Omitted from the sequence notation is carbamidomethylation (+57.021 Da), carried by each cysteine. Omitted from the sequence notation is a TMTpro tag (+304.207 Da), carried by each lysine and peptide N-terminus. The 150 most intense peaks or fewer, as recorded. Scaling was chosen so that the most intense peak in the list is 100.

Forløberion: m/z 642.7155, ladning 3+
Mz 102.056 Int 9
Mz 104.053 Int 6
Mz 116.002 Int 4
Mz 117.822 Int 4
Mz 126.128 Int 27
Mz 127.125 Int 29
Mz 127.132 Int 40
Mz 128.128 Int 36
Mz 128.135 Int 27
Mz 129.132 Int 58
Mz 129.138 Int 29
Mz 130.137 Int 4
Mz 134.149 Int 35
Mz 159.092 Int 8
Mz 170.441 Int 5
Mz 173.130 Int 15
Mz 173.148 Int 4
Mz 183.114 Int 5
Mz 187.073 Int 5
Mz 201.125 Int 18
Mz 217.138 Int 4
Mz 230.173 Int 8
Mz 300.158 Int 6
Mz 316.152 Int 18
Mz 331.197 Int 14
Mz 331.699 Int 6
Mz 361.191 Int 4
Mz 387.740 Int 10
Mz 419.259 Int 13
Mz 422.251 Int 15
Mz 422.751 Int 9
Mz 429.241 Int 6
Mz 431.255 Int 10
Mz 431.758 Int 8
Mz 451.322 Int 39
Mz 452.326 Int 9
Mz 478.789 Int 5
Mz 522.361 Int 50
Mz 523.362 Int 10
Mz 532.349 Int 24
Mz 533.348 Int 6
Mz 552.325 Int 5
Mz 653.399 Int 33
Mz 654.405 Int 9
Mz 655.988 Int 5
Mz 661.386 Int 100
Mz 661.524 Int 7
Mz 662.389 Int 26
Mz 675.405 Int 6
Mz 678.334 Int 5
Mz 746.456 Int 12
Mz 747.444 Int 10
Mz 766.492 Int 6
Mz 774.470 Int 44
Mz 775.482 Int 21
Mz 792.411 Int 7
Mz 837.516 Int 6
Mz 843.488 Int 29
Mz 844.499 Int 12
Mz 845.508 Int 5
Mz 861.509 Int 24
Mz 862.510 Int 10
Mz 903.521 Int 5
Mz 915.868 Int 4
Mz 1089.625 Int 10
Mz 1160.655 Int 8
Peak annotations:
451.322	y1 +K
522.361	y2 +A
653.399	y3 +M
766.492	y4 +L
837.516	y5 +A
419.259	b1 +N
532.349	b2 +L
661.386	b3 +E
774.470	b4 +I
861.509	b5 +S
1089.625	b7 +ID
1160.655	b8 +A
843.488	b5-H2O
173.130	int. IS-CO
183.114	int. IS-H2O
187.073	int. DA
201.125	int. IS
300.158	int. IDA
316.152	int. SID
102.056	immonium E
104.053	immonium M
126.128	reporter ion
127.125	reporter ion
127.132	reporter ion
128.128	reporter ion
128.135	reporter ion
129.132	reporter ion
129.138	reporter ion
130.137	reporter ion
134.149	reporter ion
452.326	y1+i
523.362	y2+i
533.348	b2+i
654.405	y3+i
662.389	b3+i
862.510	b5+i
Sequence: NLEISIDALMAK
Match probability: 99%
Next best: none close
Modifications: only the fixed ones
Elemental formula: C73[13C]14H150N16[15N]4O25S
Mass error: +4.9 ppm
Explained intensity: 78%
Cleavages seen: 10 of 11
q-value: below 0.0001
Species: Mus musculus
Measured neutral mass: 1925.125 Da
Order not fixed by the main ion series: I6-D7

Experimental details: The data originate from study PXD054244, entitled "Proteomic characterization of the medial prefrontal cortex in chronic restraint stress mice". The specimen is from Mus musculus. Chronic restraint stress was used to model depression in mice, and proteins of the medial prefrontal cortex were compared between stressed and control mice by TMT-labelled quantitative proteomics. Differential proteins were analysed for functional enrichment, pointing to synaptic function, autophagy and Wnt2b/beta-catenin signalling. Sample conditions: material: medial prefrontal cortex. For digestion, trypsin was used. Mass spectrometer: Orbitrap Fusion Lumos.